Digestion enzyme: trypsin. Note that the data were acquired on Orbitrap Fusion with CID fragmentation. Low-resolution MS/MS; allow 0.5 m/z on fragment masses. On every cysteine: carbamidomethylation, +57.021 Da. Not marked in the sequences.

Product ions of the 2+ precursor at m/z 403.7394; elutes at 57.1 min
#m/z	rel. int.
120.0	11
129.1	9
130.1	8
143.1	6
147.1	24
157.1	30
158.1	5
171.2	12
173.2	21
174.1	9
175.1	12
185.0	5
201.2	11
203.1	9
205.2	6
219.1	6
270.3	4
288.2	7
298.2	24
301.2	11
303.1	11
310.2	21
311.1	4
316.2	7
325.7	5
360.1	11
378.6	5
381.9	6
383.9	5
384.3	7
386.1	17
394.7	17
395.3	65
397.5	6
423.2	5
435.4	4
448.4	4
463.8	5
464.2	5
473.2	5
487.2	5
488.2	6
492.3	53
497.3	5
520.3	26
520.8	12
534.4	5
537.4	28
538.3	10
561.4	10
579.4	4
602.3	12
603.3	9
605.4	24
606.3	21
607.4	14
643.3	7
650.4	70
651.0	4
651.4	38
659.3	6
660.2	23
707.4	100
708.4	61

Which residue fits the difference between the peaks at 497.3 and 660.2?
The difference is 162.9, which corresponds to tyrosine (Y), residue mass 163.1.

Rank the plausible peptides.
VGLNLYK (0.99)

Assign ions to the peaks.
707.4 is y6, 650.4 is y5, 157.1 is b2, 537.4 is y4, 520.3 is y4-17, 147.1 is y1, 660.2 is b6, 310.2 is y2, 394.7 is parent-18^2, 538.3 is y4+i, 129.1 is a2 or y1-18, 384.3 is b4, 643.3 is b6-17, 497.3 is b5, 325.7 is y5^2, 423.2 is y3, 270.3 is b3

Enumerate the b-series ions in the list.
b2, b3, b4, b5 and b6.